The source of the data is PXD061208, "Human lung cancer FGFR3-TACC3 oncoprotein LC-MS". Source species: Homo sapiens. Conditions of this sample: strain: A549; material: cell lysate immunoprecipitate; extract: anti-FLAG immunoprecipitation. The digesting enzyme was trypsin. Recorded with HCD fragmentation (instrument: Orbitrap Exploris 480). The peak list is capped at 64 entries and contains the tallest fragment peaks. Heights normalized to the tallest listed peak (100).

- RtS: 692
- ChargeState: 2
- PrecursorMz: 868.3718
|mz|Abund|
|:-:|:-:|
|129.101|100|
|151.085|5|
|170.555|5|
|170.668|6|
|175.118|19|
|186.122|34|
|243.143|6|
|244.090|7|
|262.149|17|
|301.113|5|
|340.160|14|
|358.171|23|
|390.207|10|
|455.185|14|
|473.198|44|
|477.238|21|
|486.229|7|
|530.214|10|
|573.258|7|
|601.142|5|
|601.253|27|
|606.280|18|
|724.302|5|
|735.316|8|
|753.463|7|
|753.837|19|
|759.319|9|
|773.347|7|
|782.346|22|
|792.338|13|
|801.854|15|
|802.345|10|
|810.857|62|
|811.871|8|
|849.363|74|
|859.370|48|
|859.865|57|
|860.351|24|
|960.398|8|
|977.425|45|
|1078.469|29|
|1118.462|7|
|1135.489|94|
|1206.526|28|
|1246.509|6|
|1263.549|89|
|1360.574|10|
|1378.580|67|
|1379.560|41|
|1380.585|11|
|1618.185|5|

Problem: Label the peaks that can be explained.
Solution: 175.12 -> y1, 262.15 -> y2, 390.21 -> y3, 477.24 -> y4, 606.28 -> y5, 735.32 -> y6, 792.34 -> y7, 849.36 -> y8, 977.43 -> y9, 1078.47 -> y10, 1135.49 -> y11, 1206.53 -> y12, 1263.55 -> y13, 1378.58 -> y14, 753.84 -> y15(2+), 782.35 -> y16(2+), 810.86 -> y17(2+), 358.17 -> b4, 473.20 -> b5, 530.21 -> b6, 601.25 -> b7, 759.32 -> b9, 960.40 -> y9-NH3, 1118.46 -> y11-NH3, 1360.57 -> y14-H2O, 773.35 -> y16-H2O(2+), 801.85 -> y17-H2O(2+), 802.35 -> y17-NH3(2+), 340.16 -> b4-H2O, 455.19 -> b5-H2O, 573.26 -> a7, 859.37 -> prec-H2O(2+), 859.87 -> prec-NH3(2+), 186.12 -> int. GK, 243.14 -> int. GGK, 244.09 -> int. DGA, 301.11 -> int. DGAG

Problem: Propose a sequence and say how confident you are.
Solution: DGGKDGAGTQGGEESQSR, 99%